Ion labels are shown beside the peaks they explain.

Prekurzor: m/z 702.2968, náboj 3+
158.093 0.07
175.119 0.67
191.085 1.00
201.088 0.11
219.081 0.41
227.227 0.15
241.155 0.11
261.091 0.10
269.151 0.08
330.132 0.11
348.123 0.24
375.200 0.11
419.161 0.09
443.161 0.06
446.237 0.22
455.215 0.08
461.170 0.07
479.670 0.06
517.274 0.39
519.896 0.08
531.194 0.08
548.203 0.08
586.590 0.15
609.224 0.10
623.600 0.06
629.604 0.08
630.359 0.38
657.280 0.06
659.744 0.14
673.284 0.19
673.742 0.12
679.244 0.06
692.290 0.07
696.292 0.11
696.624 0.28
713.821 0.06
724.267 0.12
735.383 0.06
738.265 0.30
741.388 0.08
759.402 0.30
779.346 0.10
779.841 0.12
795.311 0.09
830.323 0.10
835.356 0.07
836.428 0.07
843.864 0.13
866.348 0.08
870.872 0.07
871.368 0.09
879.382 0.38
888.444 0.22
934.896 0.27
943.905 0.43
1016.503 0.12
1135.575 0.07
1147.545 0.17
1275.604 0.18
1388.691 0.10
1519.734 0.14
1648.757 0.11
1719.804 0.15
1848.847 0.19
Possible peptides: unassigned

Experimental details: Sample organism: Danio rerio. The proteins had been digested by trypsin. Peptide fragmentation: HCD.